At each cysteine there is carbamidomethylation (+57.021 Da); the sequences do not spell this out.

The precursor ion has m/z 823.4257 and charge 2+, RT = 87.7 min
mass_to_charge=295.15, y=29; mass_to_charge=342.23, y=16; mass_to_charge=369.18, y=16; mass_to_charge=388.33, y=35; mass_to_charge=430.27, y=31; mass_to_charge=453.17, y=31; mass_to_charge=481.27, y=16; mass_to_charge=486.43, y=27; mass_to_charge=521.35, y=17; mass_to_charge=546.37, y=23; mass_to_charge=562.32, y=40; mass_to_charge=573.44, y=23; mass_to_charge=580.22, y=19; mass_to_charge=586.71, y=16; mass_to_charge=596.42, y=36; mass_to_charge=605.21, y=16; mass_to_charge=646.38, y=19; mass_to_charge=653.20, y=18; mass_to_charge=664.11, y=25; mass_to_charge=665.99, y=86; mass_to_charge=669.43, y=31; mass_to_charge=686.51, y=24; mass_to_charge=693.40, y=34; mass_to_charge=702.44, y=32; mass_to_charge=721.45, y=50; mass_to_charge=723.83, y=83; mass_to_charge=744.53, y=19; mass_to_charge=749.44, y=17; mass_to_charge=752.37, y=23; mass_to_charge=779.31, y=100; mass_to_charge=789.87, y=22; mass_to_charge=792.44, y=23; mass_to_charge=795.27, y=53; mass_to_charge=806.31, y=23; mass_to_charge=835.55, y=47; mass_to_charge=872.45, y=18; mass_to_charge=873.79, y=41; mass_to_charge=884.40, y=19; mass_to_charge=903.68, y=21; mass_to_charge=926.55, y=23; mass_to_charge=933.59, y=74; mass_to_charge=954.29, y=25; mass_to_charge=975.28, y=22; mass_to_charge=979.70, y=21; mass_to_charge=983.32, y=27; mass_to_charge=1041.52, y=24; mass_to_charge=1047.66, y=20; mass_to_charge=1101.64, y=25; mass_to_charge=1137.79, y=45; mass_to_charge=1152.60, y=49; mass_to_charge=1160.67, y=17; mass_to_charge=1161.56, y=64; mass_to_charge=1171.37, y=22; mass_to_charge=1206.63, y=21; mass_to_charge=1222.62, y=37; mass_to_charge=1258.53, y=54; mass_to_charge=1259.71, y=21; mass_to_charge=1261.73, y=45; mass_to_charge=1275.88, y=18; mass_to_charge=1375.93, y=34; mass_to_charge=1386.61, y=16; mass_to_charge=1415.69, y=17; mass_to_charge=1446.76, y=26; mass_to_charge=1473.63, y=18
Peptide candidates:
1. EAPSTGTEEVVSAAAVK, probable
Mods: none
Chemical formula: C69H116N18O28
Intensity explained: 19%
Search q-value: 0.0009
Measured neutral mass: 1644.837 Da
Order not fixed by the main ion series: E1-A2, P3-S4, G6-E8, S12-A13, A14-K17
Interpreted peaks: 388.33 (y4+), 486.43 (b5+), 546.37 (y6+), 723.83 (y15++), 744.53 (y8+), 873.79 (y9+), 884.40 (b9-H2O+), 1160.67 (y12+), 1258.53 (b13+), 1259.71 (b13+ 13C), 1261.73 (y13+)

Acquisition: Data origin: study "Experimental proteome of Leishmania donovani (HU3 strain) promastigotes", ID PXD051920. Sample: Leishmania donovani. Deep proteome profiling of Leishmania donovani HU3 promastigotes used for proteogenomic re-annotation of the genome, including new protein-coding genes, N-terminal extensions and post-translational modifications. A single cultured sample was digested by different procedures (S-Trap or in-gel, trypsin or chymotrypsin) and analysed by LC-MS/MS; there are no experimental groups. Experimental condition: strain: HU3; material: promastigote cells; time: mid-logarithmic growth phase; medium: RPMI with 10% fetal bovine serum and hemin. Cleaved with trypsin. Acquisition was done on LTQ Orbitrap Velos. Fragment masses are of low resolution, good to about 0.5 m/z.